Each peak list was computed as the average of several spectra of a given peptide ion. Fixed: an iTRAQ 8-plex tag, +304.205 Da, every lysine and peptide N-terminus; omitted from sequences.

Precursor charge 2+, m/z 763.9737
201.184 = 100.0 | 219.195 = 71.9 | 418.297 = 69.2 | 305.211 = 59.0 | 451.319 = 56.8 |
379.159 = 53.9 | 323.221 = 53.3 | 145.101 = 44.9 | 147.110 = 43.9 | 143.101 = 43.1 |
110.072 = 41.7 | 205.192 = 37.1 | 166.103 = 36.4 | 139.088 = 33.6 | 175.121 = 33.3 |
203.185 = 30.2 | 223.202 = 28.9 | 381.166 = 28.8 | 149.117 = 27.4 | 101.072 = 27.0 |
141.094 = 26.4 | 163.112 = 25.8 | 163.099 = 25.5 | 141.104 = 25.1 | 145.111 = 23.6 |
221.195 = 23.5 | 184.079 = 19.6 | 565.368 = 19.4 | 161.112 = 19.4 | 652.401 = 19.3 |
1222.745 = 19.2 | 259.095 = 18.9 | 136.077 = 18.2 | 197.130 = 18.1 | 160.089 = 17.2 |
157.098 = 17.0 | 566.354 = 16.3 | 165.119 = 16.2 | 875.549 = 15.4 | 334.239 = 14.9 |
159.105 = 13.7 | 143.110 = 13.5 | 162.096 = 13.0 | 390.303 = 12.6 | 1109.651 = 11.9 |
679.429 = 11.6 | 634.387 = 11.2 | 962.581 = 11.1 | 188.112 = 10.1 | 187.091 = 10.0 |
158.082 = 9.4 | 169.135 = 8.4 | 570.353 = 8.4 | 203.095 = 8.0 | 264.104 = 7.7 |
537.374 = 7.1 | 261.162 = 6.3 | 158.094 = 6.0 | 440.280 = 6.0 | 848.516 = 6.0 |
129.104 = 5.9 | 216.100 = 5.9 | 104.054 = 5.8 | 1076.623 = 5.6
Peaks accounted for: y1 +K = 451.319, y3 +ID = 679.429, y5 +PV = 875.549, y6 +S = 962.581, y7 +F = 1109.651, b1 +L = 418.297, b2 +F = 565.368, b3 +S = 652.401, b5 +PV = 848.516, b7 +ID = 1076.623, b3-18 = 634.387, a1 = 390.303, a2 = 537.374, cleaved tag = 305.211
Putative IDs:
- LFSPVIDK (prob. 99%)
Elemental formula: C58[13C]14H119N15[15N]2O18
Matched intensity: 21%
Species: Escherichia coli

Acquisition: The analysed material came from Escherichia coli. The fragmentation method was HCD.